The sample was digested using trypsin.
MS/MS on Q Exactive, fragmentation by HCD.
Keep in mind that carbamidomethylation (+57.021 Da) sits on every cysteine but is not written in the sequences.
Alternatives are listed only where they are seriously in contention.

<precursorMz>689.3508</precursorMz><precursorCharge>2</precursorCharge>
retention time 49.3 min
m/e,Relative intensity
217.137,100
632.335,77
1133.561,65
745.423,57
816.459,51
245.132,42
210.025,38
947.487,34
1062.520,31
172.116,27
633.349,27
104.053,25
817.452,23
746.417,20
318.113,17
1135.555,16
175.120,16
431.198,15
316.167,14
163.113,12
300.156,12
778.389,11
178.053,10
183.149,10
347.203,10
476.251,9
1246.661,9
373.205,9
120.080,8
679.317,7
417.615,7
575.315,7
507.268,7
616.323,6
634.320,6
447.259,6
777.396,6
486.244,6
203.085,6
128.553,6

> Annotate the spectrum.
| m/z | ion |
|---|---|
| 175.120 | y1+ |
| 347.203 | y3+ |
| 476.251 | y4+ |
| 575.315 | y5+ |
| 632.335 | y6+ |
| 745.423 | y7+ |
| 816.459 | y8+ |
| 947.487 | y9+ |
| 1062.520 | y10+ |
| 1133.561 | y11+ |
| 1246.661 | y12+ |
| 245.132 | b2+ |
| 316.167 | b3+ |
| 431.198 | b4+ |
| 217.137 | a2+ |
| 203.085 | int MA |
| 300.156 | int LAD |
| 318.113 | int ADM |
| 104.053 | immonium M |

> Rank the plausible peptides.
- MLADMAIGVETAR | 90%